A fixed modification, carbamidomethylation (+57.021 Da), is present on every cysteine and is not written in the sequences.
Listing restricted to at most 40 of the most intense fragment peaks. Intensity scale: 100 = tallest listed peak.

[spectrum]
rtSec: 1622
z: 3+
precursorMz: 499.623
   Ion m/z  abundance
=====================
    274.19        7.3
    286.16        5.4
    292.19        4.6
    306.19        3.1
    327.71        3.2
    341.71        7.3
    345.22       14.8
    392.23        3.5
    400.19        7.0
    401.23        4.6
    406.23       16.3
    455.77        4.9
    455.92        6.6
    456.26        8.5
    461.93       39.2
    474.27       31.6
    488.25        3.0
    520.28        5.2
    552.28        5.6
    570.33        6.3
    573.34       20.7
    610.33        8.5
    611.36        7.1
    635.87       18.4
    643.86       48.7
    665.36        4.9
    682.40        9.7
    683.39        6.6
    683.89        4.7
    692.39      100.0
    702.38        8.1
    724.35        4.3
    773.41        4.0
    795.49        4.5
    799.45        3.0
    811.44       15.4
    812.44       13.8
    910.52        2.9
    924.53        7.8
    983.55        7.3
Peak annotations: 345.22: y3 +VAR | 474.27: y4 +E | 573.34: y5 +V | 702.38: y6 +E | 773.41: y7 +A | 983.55: y9 +PL | 570.33: y10(2+) +R | 643.86: y11(2+) +F | 692.39: y12(2+) +P | 461.93: y12(3+) | 306.19: b5(2+) | 795.49: b7 +LA | 924.53: b8 +E | 456.26: y4-H2O | 401.23: internal PFR | 682.40: internal PFRPLA
Suggested sequence: LPFRPLAEVEVAR - 99%
Modified residues: none
Chemical formula: C69H113N19O18
Calculated monoisotopic mass: 1495.8511 Da
Share of listed intensity explained: 65%
Bond coverage: 10 of 12
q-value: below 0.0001
Protein match: ClpA/B family protein (MXAN_4178, Q1D4S0)
Residues: 740-752
Organism: Myxococcus xanthus

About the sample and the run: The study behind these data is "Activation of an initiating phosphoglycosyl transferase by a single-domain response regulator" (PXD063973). The sample was prepared from Myxococcus xanthus DK 1622. Conditions of this sample: strain: DK1622 background; material: cells. Proteins were subjected to digestion with trypsin. Acquisition details: instrument Orbitrap Exploris 480, fragmentation HCD.